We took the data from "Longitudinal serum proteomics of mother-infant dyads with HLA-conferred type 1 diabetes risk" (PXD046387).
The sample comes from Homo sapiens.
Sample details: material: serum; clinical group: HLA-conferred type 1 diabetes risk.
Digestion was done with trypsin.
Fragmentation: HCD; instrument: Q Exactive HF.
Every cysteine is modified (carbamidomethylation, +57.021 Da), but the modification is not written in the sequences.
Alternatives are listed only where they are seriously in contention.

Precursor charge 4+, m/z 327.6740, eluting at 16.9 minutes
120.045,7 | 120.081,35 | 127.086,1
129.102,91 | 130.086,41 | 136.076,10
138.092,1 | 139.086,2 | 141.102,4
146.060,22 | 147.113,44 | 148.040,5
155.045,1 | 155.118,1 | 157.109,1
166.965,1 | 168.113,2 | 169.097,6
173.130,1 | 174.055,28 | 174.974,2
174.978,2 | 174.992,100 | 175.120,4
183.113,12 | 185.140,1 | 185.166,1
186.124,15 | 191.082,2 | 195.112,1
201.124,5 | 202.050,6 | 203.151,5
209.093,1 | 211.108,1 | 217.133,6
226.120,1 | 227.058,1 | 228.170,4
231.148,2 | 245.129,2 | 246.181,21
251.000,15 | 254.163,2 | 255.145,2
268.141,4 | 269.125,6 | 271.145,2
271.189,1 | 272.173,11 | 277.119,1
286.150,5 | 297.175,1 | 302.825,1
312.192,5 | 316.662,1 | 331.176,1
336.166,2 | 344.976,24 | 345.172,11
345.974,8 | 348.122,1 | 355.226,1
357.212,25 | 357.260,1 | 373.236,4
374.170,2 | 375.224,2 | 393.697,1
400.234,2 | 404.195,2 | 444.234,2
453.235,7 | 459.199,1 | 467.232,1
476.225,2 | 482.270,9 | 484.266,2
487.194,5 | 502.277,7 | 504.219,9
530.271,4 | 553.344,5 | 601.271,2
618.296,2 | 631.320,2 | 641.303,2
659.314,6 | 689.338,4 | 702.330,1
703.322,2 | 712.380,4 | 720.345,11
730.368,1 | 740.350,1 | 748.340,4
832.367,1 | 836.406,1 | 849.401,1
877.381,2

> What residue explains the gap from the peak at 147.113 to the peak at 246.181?
The two peaks differ by 99.068; this matches valine (V), residue mass 99.068.

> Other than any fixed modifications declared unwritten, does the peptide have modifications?
Yes, it bears dioxidation on W3.

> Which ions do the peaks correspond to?
y1 +K (147.113), y2 +V (246.181), y3 +E (375.224), b2 +GK (186.124), b3 +W[Dioxidation] (404.195), b5 +ER (689.338), b5++ (345.172), b6++ +P (393.697), b7++ +F (467.232), y1-H2O (129.102), y1-NH3 (130.086), y2-H2O (228.170), y3-H2O (357.212), y7-NH3++ (444.234), b2-H2O (168.113), b2-NH3 (169.097), b5-H2O++ (336.166), int. PFE (374.170), int. W[Dioxidation]ER (504.219), int. ERPF (530.271), int. W[Dioxidation]ERP (601.271), immonium F (120.081)

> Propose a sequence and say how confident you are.
* GKW[Dioxidation]ERPFEVK (90%)

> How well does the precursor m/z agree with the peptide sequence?
Calculation gives m/z 327.6740, hence an error of -0.1 ppm.

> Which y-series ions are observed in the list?
y1, y2 and y3.